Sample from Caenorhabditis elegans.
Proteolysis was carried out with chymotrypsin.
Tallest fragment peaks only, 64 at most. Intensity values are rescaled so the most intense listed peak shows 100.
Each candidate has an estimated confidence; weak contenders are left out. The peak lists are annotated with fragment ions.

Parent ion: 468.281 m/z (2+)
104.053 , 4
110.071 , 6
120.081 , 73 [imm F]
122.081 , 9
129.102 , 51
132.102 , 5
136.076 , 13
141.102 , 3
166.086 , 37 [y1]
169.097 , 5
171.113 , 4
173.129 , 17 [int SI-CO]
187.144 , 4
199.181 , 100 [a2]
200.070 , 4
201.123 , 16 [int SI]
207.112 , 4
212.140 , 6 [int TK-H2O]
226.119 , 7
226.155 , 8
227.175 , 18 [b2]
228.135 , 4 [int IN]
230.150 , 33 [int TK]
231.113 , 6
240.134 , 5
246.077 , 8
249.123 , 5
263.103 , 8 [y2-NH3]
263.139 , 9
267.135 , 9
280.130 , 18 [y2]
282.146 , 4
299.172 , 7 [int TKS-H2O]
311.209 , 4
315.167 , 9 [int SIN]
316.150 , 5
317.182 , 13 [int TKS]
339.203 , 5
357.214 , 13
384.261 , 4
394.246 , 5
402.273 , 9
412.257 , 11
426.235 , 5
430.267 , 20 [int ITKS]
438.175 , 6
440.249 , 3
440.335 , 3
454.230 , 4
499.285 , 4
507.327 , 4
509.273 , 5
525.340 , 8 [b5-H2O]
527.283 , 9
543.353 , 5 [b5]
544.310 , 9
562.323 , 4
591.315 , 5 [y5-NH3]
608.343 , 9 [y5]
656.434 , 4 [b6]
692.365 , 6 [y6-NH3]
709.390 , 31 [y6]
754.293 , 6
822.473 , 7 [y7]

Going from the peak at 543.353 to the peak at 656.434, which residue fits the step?
Here the gap is 113.081, a match for leucine or isoleucine (L/I) with its residue mass of 113.084.

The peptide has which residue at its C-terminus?
It is phenylalanine (F).

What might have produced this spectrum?
IITKSINF [very strong]

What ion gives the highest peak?
That peak, m/z 199.181, is a2: the first 2 residues (II), charge 1+, minus CO.

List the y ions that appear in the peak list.
y1, y2, y5, y6 and y7.

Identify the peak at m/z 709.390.
m/z 709.390 is assigned as y6, that is, the last 6 residues (TKSINF), charge 1+.

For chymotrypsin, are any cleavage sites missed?
Count: 0.